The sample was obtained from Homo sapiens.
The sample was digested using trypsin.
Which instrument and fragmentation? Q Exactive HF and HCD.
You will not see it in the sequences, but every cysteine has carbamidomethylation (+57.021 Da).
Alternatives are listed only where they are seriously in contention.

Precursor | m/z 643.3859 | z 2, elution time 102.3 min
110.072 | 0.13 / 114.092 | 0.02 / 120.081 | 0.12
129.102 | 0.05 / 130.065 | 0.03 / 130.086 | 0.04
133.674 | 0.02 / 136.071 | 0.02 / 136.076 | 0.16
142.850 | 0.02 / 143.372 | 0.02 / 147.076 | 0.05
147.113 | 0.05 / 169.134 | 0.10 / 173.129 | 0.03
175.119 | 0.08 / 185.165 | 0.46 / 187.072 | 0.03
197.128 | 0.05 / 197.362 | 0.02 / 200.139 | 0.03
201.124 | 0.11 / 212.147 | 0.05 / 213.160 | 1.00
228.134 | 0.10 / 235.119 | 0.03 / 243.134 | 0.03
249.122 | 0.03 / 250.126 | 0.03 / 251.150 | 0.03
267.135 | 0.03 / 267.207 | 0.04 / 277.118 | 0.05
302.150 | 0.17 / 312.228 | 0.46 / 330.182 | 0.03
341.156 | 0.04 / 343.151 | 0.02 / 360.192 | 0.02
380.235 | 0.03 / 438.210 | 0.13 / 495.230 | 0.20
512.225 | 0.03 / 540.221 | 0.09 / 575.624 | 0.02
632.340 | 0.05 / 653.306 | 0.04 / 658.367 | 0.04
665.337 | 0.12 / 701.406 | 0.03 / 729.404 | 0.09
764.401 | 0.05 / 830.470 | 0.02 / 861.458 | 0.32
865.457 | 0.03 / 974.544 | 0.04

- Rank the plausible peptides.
  VIVIPVGIGPHAN
P(correct): 99%

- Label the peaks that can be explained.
  110.07 imm(H), 169.13 internal PV-CO, 185.17 a2, 187.07 y2-NH3, 197.13 internal PV, 213.16 b2, 228.13 internal GIG, 235.12 internal PH, 312.23 b3, 341.16 y3, 438.21 y4, 495.23 y5, 665.34 y7, 764.40 y8, 861.46 y9, 974.54 y10